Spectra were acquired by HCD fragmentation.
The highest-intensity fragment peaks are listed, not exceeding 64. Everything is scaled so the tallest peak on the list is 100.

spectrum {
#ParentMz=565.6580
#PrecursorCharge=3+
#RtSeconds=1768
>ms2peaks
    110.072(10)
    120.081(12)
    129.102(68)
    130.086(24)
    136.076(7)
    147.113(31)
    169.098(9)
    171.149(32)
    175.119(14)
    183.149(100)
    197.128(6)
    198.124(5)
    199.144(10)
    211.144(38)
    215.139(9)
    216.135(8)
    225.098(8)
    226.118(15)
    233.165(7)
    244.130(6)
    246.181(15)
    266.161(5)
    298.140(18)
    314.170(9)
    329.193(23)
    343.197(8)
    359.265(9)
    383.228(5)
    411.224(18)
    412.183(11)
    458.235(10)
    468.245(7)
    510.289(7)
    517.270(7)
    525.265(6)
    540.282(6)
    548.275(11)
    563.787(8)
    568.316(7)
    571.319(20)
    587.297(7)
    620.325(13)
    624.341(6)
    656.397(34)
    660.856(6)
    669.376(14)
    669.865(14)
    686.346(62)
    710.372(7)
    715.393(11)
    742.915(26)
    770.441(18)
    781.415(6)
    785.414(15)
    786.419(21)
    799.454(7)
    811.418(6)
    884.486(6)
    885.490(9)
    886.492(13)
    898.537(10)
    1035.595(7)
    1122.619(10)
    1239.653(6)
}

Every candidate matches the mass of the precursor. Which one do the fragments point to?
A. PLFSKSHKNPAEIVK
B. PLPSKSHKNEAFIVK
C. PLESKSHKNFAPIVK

Chosen: A (PLFSKSHKNPAEIVK). The b and y ion matches total 12 for A, 6 for B and 8 for C.

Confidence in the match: 0.99
Ion assignments:
a2	183.149
y1-H2O	129.102
b2	211.144
y6	656.397
y1	147.113
y13++	742.915
y1-NH3	130.086
y7	770.441
int PAEI	411.224
int PAE	298.140
y2	246.181
y12++	669.376
imm F	120.081
int NPAE	412.183
y10	1122.619
y8	898.537
imm H	110.072
int AEI	314.170
y3	359.265
int PAEIV	510.289
y9	1035.595
y14++	799.454